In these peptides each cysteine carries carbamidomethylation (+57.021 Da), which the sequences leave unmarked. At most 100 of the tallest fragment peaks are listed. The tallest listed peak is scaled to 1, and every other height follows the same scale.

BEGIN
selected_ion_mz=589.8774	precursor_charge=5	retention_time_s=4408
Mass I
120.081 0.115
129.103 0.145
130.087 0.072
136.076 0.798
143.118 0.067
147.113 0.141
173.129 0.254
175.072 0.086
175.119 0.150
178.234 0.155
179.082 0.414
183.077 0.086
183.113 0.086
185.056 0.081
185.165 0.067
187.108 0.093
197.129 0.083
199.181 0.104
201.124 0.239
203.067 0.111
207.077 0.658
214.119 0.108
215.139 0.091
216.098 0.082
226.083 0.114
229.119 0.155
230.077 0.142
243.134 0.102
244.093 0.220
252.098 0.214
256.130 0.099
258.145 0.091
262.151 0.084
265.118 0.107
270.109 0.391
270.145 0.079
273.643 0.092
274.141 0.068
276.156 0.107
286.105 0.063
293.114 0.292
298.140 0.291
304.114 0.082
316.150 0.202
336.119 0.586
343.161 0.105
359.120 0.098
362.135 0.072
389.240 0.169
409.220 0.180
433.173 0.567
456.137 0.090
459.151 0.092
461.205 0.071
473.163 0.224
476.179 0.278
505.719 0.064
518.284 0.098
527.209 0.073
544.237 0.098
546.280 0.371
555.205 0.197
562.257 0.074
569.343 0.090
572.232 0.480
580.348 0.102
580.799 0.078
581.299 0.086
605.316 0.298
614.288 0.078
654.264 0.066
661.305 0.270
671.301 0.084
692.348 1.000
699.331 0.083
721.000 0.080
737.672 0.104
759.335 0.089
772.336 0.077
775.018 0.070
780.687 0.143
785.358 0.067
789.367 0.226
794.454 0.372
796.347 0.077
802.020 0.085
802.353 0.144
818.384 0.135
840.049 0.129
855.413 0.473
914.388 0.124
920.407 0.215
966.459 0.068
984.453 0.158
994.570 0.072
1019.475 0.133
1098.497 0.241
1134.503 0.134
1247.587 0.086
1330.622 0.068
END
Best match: IDSLLEN(+0.98)DRQQTHM(+15.99)LDVMQDHFSR (uncertain); IDSLLENDRQQ(+0.98)THM(+15.99)LDVMQDHFSR (outside chance); IDSLLENDRQ(+0.98)QTHM(+15.99)LDVMQDHFSR (outside chance)
Too few site-determining ions to place the modification firmly.
Source protein: Clusterin (CLU, P10909); Protein positions: 159-182; Protein's organism: Homo sapiens
Assigned peaks for the leading candidate: 175.119 y1; 262.151 y2; 409.220 y3; 546.280 y4; 273.643 y4++; 661.305 y5; 789.367 y6; 920.407 y7; 1019.475 y8; 1134.503 y9; 1247.587 y10; 802.020 y19+++; 229.119 b2; 316.150 b3; 772.336 y6-NH3; 1330.622 y11-CH4SO; 298.140 b3-H2O; 699.331 b12-NH3++; 201.124 a2; 120.081 F immonium; 802.353 y19+++ isotope

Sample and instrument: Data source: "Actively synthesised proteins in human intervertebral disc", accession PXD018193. Derived from Homo sapiens. Sample details: material: nucleus pulposus; treatment: ex vivo explant culture with heavy arginine and lysine in hypoxia (1% oxygen); time: 7 days; medium: arginine- and lysine-free alpha-MEM with 10% dialysed FBS, Arg6 and Lys4. The digestion used trypsin. The mass spectrometer used was Orbitrap Fusion Lumos, with HCD as the fragmentation method.